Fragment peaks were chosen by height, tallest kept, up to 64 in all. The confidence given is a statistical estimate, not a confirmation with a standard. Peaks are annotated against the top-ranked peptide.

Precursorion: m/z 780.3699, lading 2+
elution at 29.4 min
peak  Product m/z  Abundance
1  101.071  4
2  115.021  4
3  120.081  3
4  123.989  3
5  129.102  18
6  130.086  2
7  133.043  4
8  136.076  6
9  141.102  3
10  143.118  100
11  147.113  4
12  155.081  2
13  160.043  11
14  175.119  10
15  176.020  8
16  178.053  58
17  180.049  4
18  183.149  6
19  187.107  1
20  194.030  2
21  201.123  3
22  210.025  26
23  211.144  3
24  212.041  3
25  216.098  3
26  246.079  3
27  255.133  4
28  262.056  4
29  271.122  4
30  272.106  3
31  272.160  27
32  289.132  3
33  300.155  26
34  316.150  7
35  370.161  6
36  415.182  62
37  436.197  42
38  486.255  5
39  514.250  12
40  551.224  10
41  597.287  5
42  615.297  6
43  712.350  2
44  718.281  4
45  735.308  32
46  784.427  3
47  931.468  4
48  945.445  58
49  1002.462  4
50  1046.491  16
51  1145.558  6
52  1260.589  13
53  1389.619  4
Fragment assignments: y1 175.119; y3 436.197; y4 551.224; y6 735.308; y8 945.445; y9 1046.491; y10 1145.558; y11 1260.589; y12 1389.619; b2 300.155; b3 415.182; b4 514.250; b5 615.297; b6 712.350; y6-NH3 718.281; b5-H2O 597.287; a1 143.118; a2 272.160; a4 486.255; internal PI-CO 183.149; internal VT 201.123; internal PI 211.144; internal DVT 316.150; Imm-C(cam) 133.043
Rank 1: (cam)-IEDVTPIPSDC(cam)TR [0.85] / none of these [0.15]
Modified residues: carbamidomethylation on the N-terminus and carbamidomethylation on C11 | Monoisotopic mass: 1558.7297 Da | Share of listed intensity explained: 70% | Bond coverage: 10 of 12 | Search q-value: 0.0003 | Measured neutral mass: 1558.725 Da | Residues the ladder does not order: P8-S9, C11-T12

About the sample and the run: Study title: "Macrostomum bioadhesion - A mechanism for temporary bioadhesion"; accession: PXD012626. This sample is of Macrostomum lignano origin. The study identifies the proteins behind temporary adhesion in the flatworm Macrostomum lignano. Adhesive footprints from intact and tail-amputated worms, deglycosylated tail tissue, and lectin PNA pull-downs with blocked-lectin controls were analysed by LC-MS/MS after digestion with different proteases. The sample: strain: DV1; material: adhesive footprints. The protein sample was treated with trypsin for digestion. Fragment spectra were generated by HCD and measured on Q Exactive.